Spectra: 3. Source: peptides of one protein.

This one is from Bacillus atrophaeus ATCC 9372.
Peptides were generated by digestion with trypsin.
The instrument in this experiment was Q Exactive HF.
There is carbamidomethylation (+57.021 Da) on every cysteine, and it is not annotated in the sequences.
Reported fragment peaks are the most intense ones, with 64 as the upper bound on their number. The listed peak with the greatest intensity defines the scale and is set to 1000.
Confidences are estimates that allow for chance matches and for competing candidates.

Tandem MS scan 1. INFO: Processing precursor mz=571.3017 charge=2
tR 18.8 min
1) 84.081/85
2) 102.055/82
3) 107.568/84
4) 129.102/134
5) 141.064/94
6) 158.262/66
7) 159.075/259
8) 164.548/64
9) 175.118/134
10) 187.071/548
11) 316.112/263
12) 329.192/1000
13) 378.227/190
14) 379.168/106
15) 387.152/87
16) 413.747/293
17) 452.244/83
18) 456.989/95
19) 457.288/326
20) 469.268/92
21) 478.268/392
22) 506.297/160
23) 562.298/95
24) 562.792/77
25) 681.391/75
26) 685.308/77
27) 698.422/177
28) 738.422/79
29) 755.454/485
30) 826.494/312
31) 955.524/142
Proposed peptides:
1) GEEAGQLKPGR, 99%
Identified fragments:
* 175.12 = y1
* 329.19 = y3
* 457.29 = y4
* 698.42 = y6
* 755.45 = y7
* 378.23 = y7^2
* 826.49 = y8
* 413.75 = y8^2
* 955.52 = y9
* 478.27 = y9^2
* 187.07 = b2
* 316.11 = b3
* 387.15 = b4
* 685.31 = b7
* 681.39 = y6-NH3
* 738.42 = y7-NH3
* 469.27 = y9-H2O^2
* 159.08 = a2
* 562.30 = precursor-H2O^2
* 562.79 = precursor-NH3^2
* 84.08 = imm. K-NH3
* 102.06 = imm. E

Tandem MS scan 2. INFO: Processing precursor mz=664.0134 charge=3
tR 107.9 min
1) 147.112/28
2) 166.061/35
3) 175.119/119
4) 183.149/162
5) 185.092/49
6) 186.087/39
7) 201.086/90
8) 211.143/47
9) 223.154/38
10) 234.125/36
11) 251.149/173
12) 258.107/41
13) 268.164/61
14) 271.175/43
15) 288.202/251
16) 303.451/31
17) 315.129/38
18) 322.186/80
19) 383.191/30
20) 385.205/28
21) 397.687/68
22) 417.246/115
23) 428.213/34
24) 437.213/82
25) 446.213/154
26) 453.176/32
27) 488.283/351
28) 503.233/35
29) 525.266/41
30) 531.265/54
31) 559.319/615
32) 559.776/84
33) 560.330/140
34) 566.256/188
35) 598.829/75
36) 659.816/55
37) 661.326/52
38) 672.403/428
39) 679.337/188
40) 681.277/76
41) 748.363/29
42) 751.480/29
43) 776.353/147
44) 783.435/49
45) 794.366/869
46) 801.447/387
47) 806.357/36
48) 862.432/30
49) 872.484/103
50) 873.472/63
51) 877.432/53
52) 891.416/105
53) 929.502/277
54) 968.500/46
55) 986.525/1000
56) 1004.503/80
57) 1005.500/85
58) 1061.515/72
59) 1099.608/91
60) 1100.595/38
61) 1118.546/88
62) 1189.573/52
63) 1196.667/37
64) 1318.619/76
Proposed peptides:
1) IHADEIDPLGGAELAAELR, 99%
Identified fragments:
* 175.12 = y1
* 288.20 = y2
* 417.25 = y3
* 488.28 = y4
* 559.32 = y5
* 672.40 = y6
* 801.45 = y7
* 872.48 = y8
* 929.50 = y9
* 986.53 = y10
* 1099.61 = y11
* 1196.67 = y12
* 598.83 = y12^2
* 251.15 = b2
* 322.19 = b3
* 437.21 = b4
* 566.26 = b5
* 679.34 = b6
* 794.37 = b7
* 397.69 = b7^2
* 891.42 = b8
* 446.21 = b8^2
* 1004.50 = b9
* 1061.52 = b10
* 531.27 = b10^2
* 1118.55 = b11
* 559.78 = b11^2
* 1189.57 = b12
* 1318.62 = b13
* 659.82 = b13^2
* 271.18 = y2-NH3
* 783.44 = y7-H2O
* 661.33 = b6-H2O
* 776.35 = b7-H2O
* 223.15 = a2
* 183.15 = PL-CO internal
* 186.09 = GGA internal
* 201.09 = AE internal
* 211.14 = PL internal
* 258.11 = GAE internal
* 268.16 = PLG internal
* 315.13 = GGAE internal
* 383.19 = DPLG internal
* 385.21 = AELA internal
* 525.27 = PLGGAE internal
* 1005.50 = b9 13C

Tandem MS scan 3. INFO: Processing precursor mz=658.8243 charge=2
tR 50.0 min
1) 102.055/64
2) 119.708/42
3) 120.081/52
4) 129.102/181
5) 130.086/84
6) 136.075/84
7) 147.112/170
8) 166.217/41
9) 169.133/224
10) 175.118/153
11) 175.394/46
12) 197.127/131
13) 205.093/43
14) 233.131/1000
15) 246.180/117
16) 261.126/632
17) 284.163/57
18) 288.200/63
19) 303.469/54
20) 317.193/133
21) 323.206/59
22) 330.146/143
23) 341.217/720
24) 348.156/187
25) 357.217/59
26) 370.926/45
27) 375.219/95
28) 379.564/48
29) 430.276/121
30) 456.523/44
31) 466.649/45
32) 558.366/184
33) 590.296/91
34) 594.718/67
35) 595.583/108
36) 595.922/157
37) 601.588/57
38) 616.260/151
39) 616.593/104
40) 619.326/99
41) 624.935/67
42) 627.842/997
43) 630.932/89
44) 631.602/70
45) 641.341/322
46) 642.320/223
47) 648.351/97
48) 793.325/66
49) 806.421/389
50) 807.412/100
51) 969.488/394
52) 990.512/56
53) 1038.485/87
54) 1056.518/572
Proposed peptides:
1) M[Oxidation]LSYGTTTAEVK, 99%
Identified fragments:
* 147.11 = y1
* 246.18 = y2
* 375.22 = y3
* 648.35 = y6
* 806.42 = y8
* 969.49 = y9
* 1056.52 = y10
* 261.13 = b2
* 348.16 = b3
* 129.10 = y1-H2O
* 130.09 = y1-NH3
* 357.22 = y3-H2O
* 197.13 = b2-CH4SO
* 330.15 = b3-H2O
* 233.13 = a2
* 102.06 = imm. E
* 136.08 = imm. Y

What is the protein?
Imidazolonepropionase (hutI, A0ABN3ZFY3).

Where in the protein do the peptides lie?
MLSYGTTTAEVK (138-149), IHADEIDPLGGAELAAELR (248-266), GEEAGQLKPGR (368-378).

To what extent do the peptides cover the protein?
Residues covered: 42; residues in the protein: 421; coverage: 10%.